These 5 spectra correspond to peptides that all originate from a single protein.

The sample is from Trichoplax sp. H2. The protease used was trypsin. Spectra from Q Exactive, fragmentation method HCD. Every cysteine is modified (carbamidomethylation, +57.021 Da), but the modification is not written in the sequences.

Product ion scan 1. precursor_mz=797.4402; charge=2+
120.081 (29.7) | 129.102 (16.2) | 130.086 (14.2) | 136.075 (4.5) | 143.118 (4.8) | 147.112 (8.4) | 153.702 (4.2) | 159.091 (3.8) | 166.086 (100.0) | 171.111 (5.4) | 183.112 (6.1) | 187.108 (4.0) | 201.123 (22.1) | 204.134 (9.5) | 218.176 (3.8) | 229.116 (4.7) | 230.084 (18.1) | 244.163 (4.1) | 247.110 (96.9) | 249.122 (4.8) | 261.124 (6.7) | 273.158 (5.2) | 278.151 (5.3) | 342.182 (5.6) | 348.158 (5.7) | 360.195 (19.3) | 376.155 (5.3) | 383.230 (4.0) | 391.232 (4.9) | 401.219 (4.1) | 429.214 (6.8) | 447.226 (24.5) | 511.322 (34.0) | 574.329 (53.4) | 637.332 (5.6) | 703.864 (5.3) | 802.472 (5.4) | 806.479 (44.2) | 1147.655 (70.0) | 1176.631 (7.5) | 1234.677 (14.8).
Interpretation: VM[Oxidation]ISPPFPPTPPIGK (confidence 0.99)
Fragment assignments: 120.081 (imm F); 129.102 (y1-H2O); 130.086 (y1-NH3); 143.118 (IG-CO internal); 147.112 (y1); 171.111 (IG internal); 183.112 (b2-CH4SO); 187.108 (y2-NH3); 201.123 (IS internal); 204.134 (y2); 247.110 (b2); 261.124 (M[Oxidation]I internal); 342.182 (b3-H2O); 348.158 (M[Oxidation]IS internal); 360.195 (b3); 383.230 (b4-CH4SO); 429.214 (b4-H2O); 447.226 (b4); 511.322 (y5); 574.329 (y11^2); 637.332 (PPFPPT internal); 806.479 (y8); 1147.655 (y11); 1234.677 (y12)

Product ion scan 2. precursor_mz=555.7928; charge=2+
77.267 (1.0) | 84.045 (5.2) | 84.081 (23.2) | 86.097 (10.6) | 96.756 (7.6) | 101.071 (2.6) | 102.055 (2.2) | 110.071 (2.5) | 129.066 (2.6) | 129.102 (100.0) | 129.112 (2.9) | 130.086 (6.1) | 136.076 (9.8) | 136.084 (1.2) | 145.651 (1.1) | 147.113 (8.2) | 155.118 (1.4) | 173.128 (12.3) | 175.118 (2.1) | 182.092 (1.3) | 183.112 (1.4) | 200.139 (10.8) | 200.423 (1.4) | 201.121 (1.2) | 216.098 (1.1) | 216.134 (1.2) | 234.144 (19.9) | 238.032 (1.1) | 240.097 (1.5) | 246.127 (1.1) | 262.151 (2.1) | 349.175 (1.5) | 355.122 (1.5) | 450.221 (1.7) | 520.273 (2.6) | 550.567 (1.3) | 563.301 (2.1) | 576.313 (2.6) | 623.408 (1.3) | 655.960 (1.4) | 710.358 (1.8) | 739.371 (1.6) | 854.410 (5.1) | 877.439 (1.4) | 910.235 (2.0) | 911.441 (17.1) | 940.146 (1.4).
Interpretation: AKGGSFLTDSK (confidence 0.99)
Fragment assignments: 84.081 (imm K-NH3); 86.097 (imm L/I); 129.102 (y1-H2O); 130.086 (y1-NH3); 147.113 (y1); 183.112 (b2-NH3); 200.139 (b2); 216.134 (y2-H2O); 234.144 (y2); 349.175 (y3); 450.221 (y4); 520.273 (y10^2); 563.301 (y5); 710.358 (y6); 854.410 (y8); 877.439 (b9); 911.441 (y9)

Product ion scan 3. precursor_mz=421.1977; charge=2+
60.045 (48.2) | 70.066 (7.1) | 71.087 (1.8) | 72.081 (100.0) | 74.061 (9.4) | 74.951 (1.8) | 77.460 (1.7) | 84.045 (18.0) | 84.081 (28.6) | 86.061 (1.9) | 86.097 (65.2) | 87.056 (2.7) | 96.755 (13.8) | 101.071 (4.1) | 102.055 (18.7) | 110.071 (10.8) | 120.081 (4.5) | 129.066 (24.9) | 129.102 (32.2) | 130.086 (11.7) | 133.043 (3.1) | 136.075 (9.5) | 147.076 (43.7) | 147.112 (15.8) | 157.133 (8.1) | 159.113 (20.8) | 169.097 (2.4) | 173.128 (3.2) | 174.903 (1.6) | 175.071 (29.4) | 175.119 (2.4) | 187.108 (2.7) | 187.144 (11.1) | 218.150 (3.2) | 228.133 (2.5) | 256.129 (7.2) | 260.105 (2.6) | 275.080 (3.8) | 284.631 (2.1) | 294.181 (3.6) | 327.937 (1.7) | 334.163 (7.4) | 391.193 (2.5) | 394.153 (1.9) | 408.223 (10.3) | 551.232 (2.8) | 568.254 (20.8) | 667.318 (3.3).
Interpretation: SSVCNFK (confidence 0.99)
Fragment assignments: 60.045 (a1); 72.081 (imm V); 84.081 (imm K-NH3); 87.056 (imm N); 120.081 (imm F); 129.102 (y1-H2O); 130.086 (y1-NH3); 133.043 (imm C(cam)); 147.076 (a2); 147.112 (y1); 159.113 (SV-CO internal); 169.097 (SV-H2O internal); 175.071 (b2); 187.108 (SV internal); 256.129 (b3-H2O); 260.105 (VC internal); 275.080 (CN internal); 284.631 (y4^2); 294.181 (y2); 334.163 (y5^2); 391.193 (y3-NH3); 408.223 (y3); 551.232 (y4-NH3); 568.254 (y4); 667.318 (y5)

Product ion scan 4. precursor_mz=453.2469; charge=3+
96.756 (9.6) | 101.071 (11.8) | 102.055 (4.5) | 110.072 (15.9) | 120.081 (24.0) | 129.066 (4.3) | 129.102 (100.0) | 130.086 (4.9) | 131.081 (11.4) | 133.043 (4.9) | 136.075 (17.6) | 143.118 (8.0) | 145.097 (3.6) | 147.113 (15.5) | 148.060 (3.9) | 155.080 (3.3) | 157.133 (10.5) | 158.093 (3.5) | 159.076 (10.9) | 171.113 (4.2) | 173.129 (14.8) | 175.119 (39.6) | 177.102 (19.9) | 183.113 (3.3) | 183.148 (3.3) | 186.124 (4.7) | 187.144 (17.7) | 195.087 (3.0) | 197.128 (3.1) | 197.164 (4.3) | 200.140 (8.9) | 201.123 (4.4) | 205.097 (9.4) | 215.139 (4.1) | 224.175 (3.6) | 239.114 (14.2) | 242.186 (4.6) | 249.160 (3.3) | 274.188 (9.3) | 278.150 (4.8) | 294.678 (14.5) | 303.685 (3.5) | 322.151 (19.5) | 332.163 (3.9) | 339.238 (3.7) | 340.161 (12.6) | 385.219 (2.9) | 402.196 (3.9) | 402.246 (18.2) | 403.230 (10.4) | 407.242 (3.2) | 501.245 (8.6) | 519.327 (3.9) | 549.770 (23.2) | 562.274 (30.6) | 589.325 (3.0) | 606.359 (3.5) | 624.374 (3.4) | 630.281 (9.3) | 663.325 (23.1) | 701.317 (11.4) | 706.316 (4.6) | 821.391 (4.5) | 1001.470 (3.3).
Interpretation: KLPPTSATCQVR (confidence 0.99)
Fragment assignments: 101.071 (imm Q); 133.043 (imm C(cam)); 158.093 (y1-NH3); 175.119 (y1); 224.175 (b2-H2O); 242.186 (b2); 274.188 (y2); 303.685 (b6-H2O^2); 332.163 (y5^2); 339.238 (b3); 385.219 (y3-NH3); 402.196 (y7-H2O^2); 402.246 (y3); 501.245 (y9-H2O^2); 519.327 (b5-H2O); 549.770 (y10-H2O^2); 562.274 (y4); 606.359 (b6-H2O); 624.374 (b6); 663.325 (y5); 821.391 (y7); 1001.470 (y9-H2O)

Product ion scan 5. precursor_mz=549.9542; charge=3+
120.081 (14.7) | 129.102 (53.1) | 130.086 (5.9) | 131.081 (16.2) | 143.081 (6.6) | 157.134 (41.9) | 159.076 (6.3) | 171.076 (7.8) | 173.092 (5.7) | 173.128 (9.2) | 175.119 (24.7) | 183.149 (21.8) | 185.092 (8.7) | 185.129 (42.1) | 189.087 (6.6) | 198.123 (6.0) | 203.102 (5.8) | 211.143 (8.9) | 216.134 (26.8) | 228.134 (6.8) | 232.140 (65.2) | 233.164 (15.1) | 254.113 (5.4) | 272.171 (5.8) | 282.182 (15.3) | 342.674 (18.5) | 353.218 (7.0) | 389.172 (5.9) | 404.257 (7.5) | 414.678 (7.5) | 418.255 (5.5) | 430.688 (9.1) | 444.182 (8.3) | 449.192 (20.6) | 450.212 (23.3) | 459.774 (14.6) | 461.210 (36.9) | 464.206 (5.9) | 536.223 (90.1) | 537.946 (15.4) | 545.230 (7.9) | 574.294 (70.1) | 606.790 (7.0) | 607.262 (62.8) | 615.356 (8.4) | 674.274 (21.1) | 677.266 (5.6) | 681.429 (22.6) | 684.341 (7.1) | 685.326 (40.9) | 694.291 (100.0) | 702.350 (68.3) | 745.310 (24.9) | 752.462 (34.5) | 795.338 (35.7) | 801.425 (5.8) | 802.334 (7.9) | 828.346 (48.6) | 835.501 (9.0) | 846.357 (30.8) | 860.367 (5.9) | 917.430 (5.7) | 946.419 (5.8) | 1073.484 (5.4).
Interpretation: LASKPIAATTSASNCR (confidence 0.99)
Fragment assignments: 157.134 (a2); 175.119 (y1); 185.129 (b2); 282.182 (PIA internal); 353.218 (PIAA internal); 389.172 (y7-H2O^2); 418.255 (b9-H2O^2); 449.192 (y3); 536.223 (y4); 607.262 (y5); 677.266 (y6-NH3); 681.429 (b7); 694.291 (y6); 752.462 (b8); 795.338 (y7); 835.501 (b9-H2O)
Looks chimeric with: SERGDEATVQLNDGR [z=3] - 232.140 (y2); 461.210 (y4); 545.230 (b5); 574.294 (y5); 674.274 (b6); 702.350 (y6); 745.310 (b7); 801.425 (y7); 846.357 (b8); 1073.484 (b10)

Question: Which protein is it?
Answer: MAM domain-containing protein (TRIADDRAFT_64188, B3S5U0, Trichoplax adhaerens).